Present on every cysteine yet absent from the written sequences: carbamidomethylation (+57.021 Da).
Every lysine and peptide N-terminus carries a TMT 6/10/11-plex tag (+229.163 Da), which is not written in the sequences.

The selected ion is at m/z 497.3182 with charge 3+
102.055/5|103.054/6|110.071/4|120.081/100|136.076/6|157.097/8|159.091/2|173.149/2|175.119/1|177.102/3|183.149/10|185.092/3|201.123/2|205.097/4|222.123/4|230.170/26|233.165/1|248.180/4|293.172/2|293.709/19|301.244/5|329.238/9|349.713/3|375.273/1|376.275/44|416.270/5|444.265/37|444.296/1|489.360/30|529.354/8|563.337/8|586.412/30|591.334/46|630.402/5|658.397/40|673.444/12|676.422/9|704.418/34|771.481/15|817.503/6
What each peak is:
- 376.275: y1 +K
- 489.360: y2 +L
- 586.412: y3 +P
- 293.709: y3 2+
- 673.444: y4 +S
- 329.238: b1 +V
- 444.265: b2 +D
- 591.334: b3 +F
- 704.418: b4 +L
- 817.503: b5 +L
- 301.244: a1
- 416.270: a2
- 563.337: a3
- 676.422: a4
- 157.097: internal SP-CO
- 185.092: internal SP
- 201.123: internal LS
- 120.081: F immonium
- 230.170: tag ion
Hits:
1) VDFLLSPLK, very strong, 99%
Mods: only the fixed ones
Theoretical neutral mass: 1488.9321 Da
Precursor error: +0.4 ppm
Share of listed intensity explained: 77%
Backbone bonds with an ion: 8 of 8
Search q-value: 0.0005
Observed mass: 1488.933 Da
Order not shown by the fragments: none

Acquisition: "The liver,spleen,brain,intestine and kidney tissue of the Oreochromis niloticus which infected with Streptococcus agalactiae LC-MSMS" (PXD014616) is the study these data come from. Species of origin: Oreochromis niloticus niloticus. Conditions of this sample: fraction: 10. Cleaved with trypsin. Fragmentation by HCD; spectra measured on Q Exactive.